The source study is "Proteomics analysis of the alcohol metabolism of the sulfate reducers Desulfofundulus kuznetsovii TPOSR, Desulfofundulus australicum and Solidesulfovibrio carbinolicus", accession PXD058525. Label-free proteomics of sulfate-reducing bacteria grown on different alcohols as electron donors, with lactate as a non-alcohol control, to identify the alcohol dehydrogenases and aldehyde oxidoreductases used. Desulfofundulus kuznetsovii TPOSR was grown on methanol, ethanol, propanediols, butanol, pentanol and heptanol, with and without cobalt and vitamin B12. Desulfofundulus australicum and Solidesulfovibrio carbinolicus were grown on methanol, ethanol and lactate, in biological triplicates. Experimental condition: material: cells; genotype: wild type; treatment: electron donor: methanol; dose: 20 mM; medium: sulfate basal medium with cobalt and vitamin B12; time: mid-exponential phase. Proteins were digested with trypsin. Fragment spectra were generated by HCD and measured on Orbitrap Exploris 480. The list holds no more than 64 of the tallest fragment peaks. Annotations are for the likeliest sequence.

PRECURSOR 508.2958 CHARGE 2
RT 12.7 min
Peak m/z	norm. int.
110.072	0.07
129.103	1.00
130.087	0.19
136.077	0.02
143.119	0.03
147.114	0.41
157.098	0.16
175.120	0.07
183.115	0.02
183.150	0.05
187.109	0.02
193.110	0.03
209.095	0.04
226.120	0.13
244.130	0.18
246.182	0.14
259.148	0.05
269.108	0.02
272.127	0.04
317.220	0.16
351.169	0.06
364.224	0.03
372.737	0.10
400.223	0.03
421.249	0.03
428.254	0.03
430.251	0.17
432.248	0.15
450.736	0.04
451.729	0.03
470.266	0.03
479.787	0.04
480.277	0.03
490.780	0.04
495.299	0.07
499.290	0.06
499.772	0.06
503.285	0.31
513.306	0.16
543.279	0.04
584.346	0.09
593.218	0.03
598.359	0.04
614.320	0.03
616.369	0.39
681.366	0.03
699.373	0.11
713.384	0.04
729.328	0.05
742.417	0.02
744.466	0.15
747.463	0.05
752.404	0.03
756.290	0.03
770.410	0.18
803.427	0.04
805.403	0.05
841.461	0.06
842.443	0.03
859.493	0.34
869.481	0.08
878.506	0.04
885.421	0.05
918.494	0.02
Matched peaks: {"147.114": "y1 +K", "246.182": "y2 +V", "317.220": "y3 +A", "432.248": "y4 +N(deam)", "503.285": "y5 +A", "616.369": "y6 +L", "744.466": "y7 +K", "372.737": "y7 2+", "859.493": "y8 +D", "430.251": "y8 2+", "479.787": "y9 2+ +V", "157.098": "b2 +GV", "272.127": "b3 +D", "400.223": "b4 +K", "513.306": "b5 +L", "584.346": "b6 +A", "699.373": "b7 +N(deam)", "770.410": "b8 +A", "869.481": "b9 +V", "130.087": "y1-NH3", "364.224": "y7-NH3 2+", "421.249": "y8-H2O 2+", "495.299": "b5-H2O", "681.366": "b7-H2O", "752.404": "b8-H2O", "129.103": "a2", "244.130": "a3", "742.417": "a8", "499.290": "precursor-H2O 2+", "428.254": "int(DKLA)"}
Sequence: GVDKLAN(deam)AVK
Confidence in the match: almost certain, 99%
Elemental formula: C44H78N12O15
Theoretical neutral mass: 1014.5710 Da
Backbone bonds with an ion: 9 of 9
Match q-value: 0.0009
Protein: Chaperonin GroEL (groL, A0A4V0YRB5)
Precursor neutral mass: 1014.577 Da